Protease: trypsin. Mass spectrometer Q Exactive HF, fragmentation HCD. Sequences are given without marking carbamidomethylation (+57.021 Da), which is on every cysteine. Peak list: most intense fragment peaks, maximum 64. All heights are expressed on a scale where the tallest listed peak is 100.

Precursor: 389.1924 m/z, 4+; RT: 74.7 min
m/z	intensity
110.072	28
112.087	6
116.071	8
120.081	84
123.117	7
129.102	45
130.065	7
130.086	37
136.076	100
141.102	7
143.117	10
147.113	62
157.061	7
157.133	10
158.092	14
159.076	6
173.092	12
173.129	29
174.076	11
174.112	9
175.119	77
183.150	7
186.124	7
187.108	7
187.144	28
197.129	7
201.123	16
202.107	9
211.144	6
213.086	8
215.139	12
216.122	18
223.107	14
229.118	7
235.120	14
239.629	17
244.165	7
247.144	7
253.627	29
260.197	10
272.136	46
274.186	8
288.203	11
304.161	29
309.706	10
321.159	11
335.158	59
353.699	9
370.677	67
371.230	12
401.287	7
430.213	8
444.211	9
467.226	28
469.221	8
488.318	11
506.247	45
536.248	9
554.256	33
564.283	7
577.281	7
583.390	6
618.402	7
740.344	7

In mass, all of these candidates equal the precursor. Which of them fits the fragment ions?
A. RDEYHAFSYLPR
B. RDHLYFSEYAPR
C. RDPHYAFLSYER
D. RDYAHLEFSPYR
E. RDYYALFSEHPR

C.

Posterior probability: 99%
Fragment matches: 110.072 imm H, 112.087 imm R-NH3, 120.081 imm F, 136.076 imm Y, 158.092 y1-NH3, 173.129 internal-LS-CO, 175.119 y1, 201.123 internal-LS, 213.086 internal-DP, 235.120 internal-PH, 253.627 b4^2, 272.136 b2, 304.161 y2, 335.158 b5^2, 370.677 b6^2, 444.211 b7^2, 467.226 y3, 469.221 internal-PHYA, 506.247 b4, 536.248 y4-H2O, 554.256 y4, 740.344 b6